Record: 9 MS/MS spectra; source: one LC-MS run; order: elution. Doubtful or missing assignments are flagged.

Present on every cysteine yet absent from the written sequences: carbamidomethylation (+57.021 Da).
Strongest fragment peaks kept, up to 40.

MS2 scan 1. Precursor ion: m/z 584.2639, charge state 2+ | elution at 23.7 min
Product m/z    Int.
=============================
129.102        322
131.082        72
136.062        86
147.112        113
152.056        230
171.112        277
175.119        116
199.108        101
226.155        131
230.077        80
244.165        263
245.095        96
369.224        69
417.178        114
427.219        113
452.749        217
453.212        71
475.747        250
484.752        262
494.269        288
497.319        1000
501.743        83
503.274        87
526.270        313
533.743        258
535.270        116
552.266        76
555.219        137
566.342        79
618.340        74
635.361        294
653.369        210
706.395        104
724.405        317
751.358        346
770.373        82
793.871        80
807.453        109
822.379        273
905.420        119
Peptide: TPM(+15.99)ASS(+79.97)PRPK (0.98)
Molecular formula: C45H79N14O18PS; Error: -1.9 ppm; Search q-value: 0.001
Peak labels:
147.112,y1
244.165,y2
497.319,y4
751.358,y6
822.379,y7
533.743,y9 2+
199.108,b2
417.178,b4
129.102,y1-H2O
226.155,y2-H2O
566.342,y5-H3PO4
653.369,y6-H3PO4
724.405,y7-H3PO4
905.420,y8-CH4SO
484.752,y9-H3PO4 2+
501.743,y9-CH4SO 2+
171.112,a2
535.270,p-H3PO4 2+
552.266,p-CH4SO 2+
245.095,int(PM(+15.99))

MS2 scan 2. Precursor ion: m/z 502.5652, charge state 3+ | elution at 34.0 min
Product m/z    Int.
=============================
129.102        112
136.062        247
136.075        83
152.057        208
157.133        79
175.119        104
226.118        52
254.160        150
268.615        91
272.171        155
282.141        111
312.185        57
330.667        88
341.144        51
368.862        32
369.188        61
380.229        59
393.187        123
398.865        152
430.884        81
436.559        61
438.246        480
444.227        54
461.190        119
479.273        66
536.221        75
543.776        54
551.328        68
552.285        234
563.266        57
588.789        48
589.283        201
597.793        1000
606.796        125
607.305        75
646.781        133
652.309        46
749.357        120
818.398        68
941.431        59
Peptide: KPAM(+15.99)PQDSVPS(+79.97)PR (0.75); else another sequence or form (0.25)
Peak labels:
175.119,y1
272.171,y2
536.221,y4
268.615,y4 2+
444.227,b4
254.160,y2-H2O
438.246,y4-H3PO4
380.229,b4-CH4SO
652.309,b6-NH3

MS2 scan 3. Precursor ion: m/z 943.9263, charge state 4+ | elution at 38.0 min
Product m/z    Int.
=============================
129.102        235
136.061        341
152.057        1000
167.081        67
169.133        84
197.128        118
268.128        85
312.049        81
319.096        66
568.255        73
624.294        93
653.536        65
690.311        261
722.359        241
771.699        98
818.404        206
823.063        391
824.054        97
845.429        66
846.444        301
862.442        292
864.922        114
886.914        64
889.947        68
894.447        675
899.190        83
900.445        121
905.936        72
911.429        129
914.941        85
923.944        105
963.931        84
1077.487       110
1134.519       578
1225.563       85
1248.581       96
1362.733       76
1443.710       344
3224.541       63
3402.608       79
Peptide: KTSIKSHMSGS(+79.97)PGPGGS(+79.97)NTAPSTPVIGGSDKPGMEEK via the M+2 peak (0.10); else KTSIKS(+79.97)HMSGS(+79.97)PGPGGSNTAPSTPVIGGSDKPGMEEK via the M+2 peak (0.10); else KTS(+79.97)IKSHMSGS(+79.97)PGPGGSNTAPSTPVIGGSDKPGMEEK via the M+2 peak (0.10); else KTSIKSHMS(+79.97)GS(+79.97)PGPGGSNTAPSTPVIGGSDKPGMEEK via the M+2 peak (0.10); else another sequence or form (0.60)
The site of the modification is ambiguous.
Peak labels, assuming the first:
690.311,y6
818.404,y7
1077.487,y10
1134.519,y11
624.294,y12 2+
1443.710,y14
722.359,y14 2+
864.922,y17 2+
900.445,y18 2+
129.102,y1-H2O

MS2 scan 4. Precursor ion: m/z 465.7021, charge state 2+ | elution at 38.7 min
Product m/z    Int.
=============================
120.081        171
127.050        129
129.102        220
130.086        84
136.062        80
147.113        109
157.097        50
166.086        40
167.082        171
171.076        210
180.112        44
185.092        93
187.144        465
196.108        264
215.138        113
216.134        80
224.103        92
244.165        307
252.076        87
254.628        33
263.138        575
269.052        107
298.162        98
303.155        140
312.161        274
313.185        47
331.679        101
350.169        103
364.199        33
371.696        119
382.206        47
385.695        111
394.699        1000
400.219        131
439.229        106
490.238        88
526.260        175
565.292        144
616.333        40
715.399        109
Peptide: TS(+79.97)PSKSPF (0.85); else T(+79.97)SPSKSPF (0.10)
The site of the modification is ambiguous.
Molecular formula: C38H60N9O16P; Error: +0.1 ppm
Peak labels, assuming the first:
166.086,y1
263.138,y2
350.169,y3
565.292,y5
331.679,y6 2+
269.052,b2
171.076,b2-H3PO4
313.185,int(PSK)
400.219,int(PSKS)
120.081,immonium F

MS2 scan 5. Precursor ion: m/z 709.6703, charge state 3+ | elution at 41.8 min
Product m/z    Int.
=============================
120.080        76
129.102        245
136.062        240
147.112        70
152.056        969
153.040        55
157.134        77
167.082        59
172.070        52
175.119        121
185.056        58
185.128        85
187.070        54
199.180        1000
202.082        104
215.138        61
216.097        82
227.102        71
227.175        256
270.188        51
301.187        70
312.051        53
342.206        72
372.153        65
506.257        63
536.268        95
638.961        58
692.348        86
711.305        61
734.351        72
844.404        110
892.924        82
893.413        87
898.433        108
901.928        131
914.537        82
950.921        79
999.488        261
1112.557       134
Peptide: LIDSSGSASVLTHS(+79.97)SSGNSLK (0.30); else LIDSSGSASVLTHSS(+79.97)SGNSLK (0.20); else LIDSSGSASVLTHSSS(+79.97)GNSLK (0.15); else LIDSSGSASVLTHSSSGNS(+79.97)LK (0.15); else another sequence or form (0.20)
The site of the modification is ambiguous.
Peak labels, assuming the first:
147.112,y1
692.348,y7
734.351,y14 2+
893.413,y18 2+
950.921,y19 2+
227.175,b2
342.206,b3
129.102,y1-H2O
898.433,y9-H3PO4
999.488,y10-H3PO4
1112.557,y11-H3PO4
844.404,y18-H3PO4 2+
901.928,y19-H3PO4 2+
199.180,a2
172.070,int(GN)
202.082,int(NS)
215.138,int(LT)
216.097,int(GSA)

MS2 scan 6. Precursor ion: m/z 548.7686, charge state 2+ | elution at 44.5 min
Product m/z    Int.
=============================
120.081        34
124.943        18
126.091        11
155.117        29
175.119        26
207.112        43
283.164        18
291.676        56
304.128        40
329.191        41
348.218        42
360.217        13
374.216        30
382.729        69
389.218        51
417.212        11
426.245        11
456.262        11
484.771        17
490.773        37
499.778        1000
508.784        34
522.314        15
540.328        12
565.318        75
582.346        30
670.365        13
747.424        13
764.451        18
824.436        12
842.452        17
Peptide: SFS(+79.97)LPRPGR (0.99)
Molecular formula: C45H74N15O15P; Error: +0.0 ppm; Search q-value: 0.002
Peak labels:
175.119,y1
329.191,y3
582.346,y5
291.676,y5 2+
348.218,y6 2+
565.318,y5-NH3
283.164,y5-NH3 2+
764.451,y7-H3PO4
382.729,y7-H3PO4 2+
456.262,y8-H3PO4 2+
304.128,b3-H3PO4
417.212,b4-H3PO4
670.365,b6-H3PO4
824.436,b8-H3PO4
207.112,a2
499.778,p-H3PO4 2+
120.081,immonium F

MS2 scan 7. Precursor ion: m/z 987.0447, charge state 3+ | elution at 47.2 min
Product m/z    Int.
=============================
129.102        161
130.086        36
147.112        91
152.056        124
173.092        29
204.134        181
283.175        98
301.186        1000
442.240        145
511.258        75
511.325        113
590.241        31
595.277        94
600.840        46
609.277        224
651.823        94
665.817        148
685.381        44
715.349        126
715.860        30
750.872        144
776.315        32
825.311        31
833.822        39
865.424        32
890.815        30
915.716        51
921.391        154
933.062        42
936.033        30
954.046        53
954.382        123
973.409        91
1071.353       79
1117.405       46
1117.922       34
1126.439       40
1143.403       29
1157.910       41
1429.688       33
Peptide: GRLDS(+79.97)SEMDHS(+79.97)ENEDYTM(+15.99)SSPLPGK via the M+1 peak (0.30); else GRLDS(+79.97)SEMDHSENEDYT(+79.97)M(+15.99)SSPLPGK via the M+1 peak (0.15); else GRLDS(+79.97)SEMDHSENEDY(+79.97)TM(+15.99)SSPLPGK via the M+1 peak (0.15); else GRLDS(+79.97)SEMDHSENEDYTM(+15.99)SS(+79.97)PLPGK via the M+1 peak (0.10); else another sequence or form (0.30)
The site of the modification is ambiguous.
Peak labels, assuming the first:
147.112,y1
204.134,y2
301.186,y3
511.325,y5
685.381,y7
442.240,b4
825.311,b7
129.102,y1-H2O
130.086,y1-NH3
283.175,y3-H2O
511.258,b5-H3PO4
973.409,b9-H3PO4
954.046,p-H3PO4 3+
954.382,p-H3PO4 3+ isotope

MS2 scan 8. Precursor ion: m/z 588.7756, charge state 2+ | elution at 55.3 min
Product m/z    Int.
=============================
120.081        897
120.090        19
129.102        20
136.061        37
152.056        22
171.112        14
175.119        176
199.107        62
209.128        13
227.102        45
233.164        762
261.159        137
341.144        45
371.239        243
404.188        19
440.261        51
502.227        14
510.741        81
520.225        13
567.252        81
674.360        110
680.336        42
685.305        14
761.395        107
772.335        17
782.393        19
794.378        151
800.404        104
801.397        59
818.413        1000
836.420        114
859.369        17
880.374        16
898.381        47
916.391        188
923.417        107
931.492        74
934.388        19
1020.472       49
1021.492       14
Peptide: FLGSSFS(+79.97)PVR (0.99)
Molecular formula: C51H78N13O17P; Error: -0.8 ppm; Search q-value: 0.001
Peak labels:
175.119,y1
371.239,y3
685.305,y5
772.335,y6
859.369,y7
916.391,y8
261.159,b2
440.261,y4-H3PO4
520.225,y4-H2O
674.360,y6-H3PO4
761.395,y7-H3PO4
818.413,y8-H3PO4
898.381,y8-H2O
931.492,y9-H3PO4
233.164,a2
171.112,int(LG)
120.081,immonium F

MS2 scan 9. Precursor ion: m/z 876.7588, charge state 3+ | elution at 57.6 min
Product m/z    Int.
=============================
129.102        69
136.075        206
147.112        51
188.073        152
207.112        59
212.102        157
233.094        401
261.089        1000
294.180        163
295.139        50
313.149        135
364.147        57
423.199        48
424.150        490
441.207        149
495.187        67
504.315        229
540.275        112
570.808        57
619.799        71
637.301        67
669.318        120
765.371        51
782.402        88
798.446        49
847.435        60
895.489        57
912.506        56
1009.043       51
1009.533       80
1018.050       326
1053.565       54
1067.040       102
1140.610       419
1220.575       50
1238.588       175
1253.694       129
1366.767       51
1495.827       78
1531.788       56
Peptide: QQRTHNIENAHVCSECGKAFLK via the M+1 peak (0.20); else QSPSQANGCSDHRPIDILEM(+15.99)LSR via the M+1 peak (0.15); else another sequence or form (0.65)
More than one sequence is compatible with the scan.
Peak labels, assuming the first:
147.112,y1
765.371,b6
129.102,y1-H2O

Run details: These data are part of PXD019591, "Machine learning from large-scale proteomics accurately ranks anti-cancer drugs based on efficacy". Organism(s): Homo sapiens. Sample details: material: cancer cell line. Enzyme: trypsin. Acquired on Q Exactive Plus with HCD.